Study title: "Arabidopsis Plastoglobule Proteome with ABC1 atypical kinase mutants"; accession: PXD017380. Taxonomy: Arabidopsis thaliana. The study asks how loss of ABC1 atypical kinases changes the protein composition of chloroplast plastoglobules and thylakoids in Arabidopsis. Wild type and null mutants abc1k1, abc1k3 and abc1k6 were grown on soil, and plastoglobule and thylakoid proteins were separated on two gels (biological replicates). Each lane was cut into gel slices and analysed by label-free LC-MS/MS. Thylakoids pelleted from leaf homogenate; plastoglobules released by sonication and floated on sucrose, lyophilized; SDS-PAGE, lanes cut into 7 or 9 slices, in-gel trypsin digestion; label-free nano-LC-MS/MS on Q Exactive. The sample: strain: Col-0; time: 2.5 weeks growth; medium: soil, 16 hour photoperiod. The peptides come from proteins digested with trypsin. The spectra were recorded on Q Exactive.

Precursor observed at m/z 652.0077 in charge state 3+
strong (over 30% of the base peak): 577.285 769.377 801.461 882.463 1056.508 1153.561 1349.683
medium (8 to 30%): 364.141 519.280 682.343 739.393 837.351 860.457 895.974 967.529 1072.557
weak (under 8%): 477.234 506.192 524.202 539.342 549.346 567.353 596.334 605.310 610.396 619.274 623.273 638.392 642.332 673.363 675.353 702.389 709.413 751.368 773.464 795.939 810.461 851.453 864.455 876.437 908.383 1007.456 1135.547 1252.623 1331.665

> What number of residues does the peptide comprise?
17 amino acid residues.

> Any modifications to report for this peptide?
Affirmative: propionamide on C9.

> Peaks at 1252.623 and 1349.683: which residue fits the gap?
Between the peaks lies a gap of 97.060, matching proline (P), for which the residue mass is 97.053.

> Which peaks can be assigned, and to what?
519.280: y5, 682.343: y6, 769.377: y7, 882.463: y8, 1056.508: y9, 1153.561: y10, 577.285: y10(2+), 1252.623: y11, 1349.683: y12, 739.393: y13(2+), 795.939: y14(2+), 860.457: y15(2+), 895.974: y16(2+), 477.234: b4, 702.389: b6, 801.461: b7, 1072.557: b9, 751.368: y7-H2O, 864.455: y8-H2O, 1135.547: y10-H2O, 1331.665: y12-H2O, 851.453: y15-H2O(2+), 773.464: a7

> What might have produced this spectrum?
YAELKPVPC[+71.0371]LSYSDAVK
Conf.: 0.90

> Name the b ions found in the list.
b4, b6, b7 and b9.

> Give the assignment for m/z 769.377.
Identity of m/z 769.377: y7 - the last 7 residues (SYSDAVK), charge 1+.